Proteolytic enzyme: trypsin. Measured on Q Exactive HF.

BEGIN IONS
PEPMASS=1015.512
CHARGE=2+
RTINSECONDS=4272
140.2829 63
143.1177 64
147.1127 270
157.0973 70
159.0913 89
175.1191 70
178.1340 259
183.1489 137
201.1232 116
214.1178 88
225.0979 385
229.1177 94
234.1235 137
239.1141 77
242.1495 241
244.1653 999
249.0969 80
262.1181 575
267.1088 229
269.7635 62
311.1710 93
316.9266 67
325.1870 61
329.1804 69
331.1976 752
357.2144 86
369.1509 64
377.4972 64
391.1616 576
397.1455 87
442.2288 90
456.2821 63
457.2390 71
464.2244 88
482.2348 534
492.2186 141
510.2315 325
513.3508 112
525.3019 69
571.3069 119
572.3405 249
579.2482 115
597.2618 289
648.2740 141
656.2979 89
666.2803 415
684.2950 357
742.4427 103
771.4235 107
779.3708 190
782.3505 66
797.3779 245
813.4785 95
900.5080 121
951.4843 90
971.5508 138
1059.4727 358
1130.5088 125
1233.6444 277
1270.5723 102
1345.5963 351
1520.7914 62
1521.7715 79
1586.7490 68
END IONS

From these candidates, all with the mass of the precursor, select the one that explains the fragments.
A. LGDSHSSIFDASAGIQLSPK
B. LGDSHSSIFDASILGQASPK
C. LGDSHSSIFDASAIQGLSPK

A. Matched b and y ions per candidate: 18 for A, 14 for B and 16 for C.

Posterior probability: 99%
Annotated peaks: 244.1653 is y2; 331.1976 is y3; 482.2348 is a5; 666.2803 is b7-18; 225.0979 is SH internal; 1059.4727 is b10; 684.2950 is b7; 1345.5963 is b14; 510.2315 is b5; 597.2618 is b6; 1233.6444 is y12; 147.1127 is y1; 572.3405 is y5; 797.3779 is b8; 242.1495 is IQ internal; 779.3708 is b8-18; 492.2186 is b5-18; 971.5508 is y10; 1130.5088 is b11; 900.5080 is y9; 201.1232 is SI internal; 579.2482 is b6-18; 742.4427 is y7; 1270.5723 is b13-18; 813.4785 is y8; 311.1710 is QLS-18 internal; 656.2979 is a7; 397.1455 is GDSH internal; 329.1804 is QLS internal; 1586.7490 is b16; 143.1177 is a2; 1520.7914 is y15